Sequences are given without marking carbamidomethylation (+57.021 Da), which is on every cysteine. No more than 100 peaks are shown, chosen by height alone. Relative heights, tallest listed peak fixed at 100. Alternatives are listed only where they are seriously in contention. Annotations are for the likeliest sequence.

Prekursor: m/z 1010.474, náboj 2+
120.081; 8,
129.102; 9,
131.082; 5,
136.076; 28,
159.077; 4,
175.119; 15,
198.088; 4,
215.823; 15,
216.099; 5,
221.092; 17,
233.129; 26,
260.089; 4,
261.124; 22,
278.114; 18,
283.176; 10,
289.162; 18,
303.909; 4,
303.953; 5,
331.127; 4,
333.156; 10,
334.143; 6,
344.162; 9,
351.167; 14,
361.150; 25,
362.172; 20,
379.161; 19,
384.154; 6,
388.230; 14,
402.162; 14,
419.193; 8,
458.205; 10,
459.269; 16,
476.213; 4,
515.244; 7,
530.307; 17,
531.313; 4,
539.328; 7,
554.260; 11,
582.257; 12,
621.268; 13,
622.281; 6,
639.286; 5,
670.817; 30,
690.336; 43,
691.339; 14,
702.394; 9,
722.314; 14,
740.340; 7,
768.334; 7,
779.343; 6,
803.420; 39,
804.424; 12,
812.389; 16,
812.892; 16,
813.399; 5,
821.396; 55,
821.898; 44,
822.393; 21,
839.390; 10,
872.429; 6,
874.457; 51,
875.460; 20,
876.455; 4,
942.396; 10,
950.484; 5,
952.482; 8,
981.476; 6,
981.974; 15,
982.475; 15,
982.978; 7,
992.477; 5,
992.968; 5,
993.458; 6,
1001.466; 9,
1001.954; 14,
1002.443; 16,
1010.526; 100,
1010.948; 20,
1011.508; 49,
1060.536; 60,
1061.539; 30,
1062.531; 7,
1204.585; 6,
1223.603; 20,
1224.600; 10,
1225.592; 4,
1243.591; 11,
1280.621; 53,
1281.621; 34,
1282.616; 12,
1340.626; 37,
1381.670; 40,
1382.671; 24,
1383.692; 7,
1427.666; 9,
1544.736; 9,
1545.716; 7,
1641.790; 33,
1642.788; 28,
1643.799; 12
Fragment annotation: y9 at 1060.536 | y14²⁺ at 821.396 | y11 at 1280.621 | y8 at 874.457 | y14²⁺+i at 821.898 | y6 at 690.336 | y12 at 1381.670 | y7 at 803.420 | y11+i at 1281.621 | y14 at 1641.790 | y9+i at 1061.539 | y14+i at 1642.788 | imm. Y at 136.076 | PY-CO internal at 233.129 | b4-H2O at 361.150 | y12+i at 1382.671 | PY internal at 261.124 | y14²⁺+2i at 822.393 | y10 at 1223.603 | y8+i at 875.460 | TPY internal at 362.172 | b4 at 379.161 | y2 at 289.162 | b3 at 278.114 | y5 at 530.307 | b2 at 221.092 | y14-H2O²⁺+i at 812.892 | y4 at 459.269 | y14-H2O²⁺ at 812.389 | y1 at 175.119 | y6+i at 691.339 | p-NH3²⁺ at 1001.954 | a4 at 351.167 | y3 at 388.230 | b7-H2O at 722.314 | b6-H2O at 621.268 | PYTGY internal at 582.257 | y7+i at 804.424 | y14+2i at 1643.799 | y11+2i at 1282.616 | y10+i at 1224.600 | b9-H2O at 942.396 | b5-H2O at 458.205 | TPY-H2O internal at 344.162 | p-H2O²⁺ at 1001.466 | y13 at 1544.736 | GTPY internal at 419.193 | PYTGYW internal at 768.334 | b8-H2O at 779.343 | GGT internal at 216.099 | GT-CO internal at 131.082 | y14-H2O²⁺+2i at 813.399 | y8+2i at 876.455 | b5 at 476.213 | GGT-H2O internal at 198.088 | GT internal at 159.077 | y5+i at 531.313
Proposed sequence: YGGTPYTGYWALCAAVNR
Certainty: near certain, 99%
Other contenders: none
Molecular formula: C92H130N24O26S | Calculated monoisotopic mass: 2018.9309 Da | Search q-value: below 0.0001 | From protein: Queuosine 5'-phosphate N-glycosylase/hydrolase (QNG1, G3X8U3) | Precursor neutral mass: 2018.933 Da | Stretches of unproven order: Y1-G2

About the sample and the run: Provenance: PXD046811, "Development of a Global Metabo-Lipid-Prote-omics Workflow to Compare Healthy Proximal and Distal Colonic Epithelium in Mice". Organism: Mus musculus. The sample: genotype: wild type; health: healthy. The proteins underwent trypsin digestion. Instrument: Q Exactive HF-X, HCD.